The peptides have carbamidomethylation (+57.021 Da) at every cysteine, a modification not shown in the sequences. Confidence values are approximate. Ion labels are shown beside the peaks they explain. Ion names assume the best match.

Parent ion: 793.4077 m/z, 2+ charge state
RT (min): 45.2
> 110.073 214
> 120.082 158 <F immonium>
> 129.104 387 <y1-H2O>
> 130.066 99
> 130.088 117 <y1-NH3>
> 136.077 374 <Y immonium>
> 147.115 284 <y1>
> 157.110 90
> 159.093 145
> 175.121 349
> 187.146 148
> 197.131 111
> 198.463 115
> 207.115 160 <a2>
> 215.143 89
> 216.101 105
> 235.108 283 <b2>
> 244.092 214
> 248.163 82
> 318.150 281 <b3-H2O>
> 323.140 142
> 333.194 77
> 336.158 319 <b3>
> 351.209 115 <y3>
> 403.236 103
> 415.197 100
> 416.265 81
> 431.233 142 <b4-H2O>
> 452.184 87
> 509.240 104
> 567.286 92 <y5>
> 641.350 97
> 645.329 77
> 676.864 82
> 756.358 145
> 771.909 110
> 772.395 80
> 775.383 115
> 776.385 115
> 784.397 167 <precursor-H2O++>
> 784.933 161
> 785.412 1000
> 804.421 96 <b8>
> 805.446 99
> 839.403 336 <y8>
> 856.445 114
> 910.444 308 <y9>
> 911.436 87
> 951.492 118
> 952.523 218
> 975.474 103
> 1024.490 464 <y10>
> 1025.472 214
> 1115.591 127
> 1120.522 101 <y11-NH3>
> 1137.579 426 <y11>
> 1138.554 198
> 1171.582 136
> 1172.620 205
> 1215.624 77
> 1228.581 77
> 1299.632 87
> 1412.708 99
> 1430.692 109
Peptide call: YATILNAGTNTDGFK
Match confidence: secure, 99%
Other possibilities: none close
Modified residues: none; Precursor error: +14.2 ppm; Matched intensity: 41%; Bond coverage: 10 of 14; Source protein: Fatty acid synthase (FASN, P49327); Specificity: one end was not made by the enzyme

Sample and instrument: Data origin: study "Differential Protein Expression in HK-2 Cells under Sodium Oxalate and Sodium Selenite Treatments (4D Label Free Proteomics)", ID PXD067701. Sample species: Homo sapiens. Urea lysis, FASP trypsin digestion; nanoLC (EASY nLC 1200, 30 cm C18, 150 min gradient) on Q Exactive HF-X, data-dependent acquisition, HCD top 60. For digestion, trypsin was used. Fragmentation by HCD.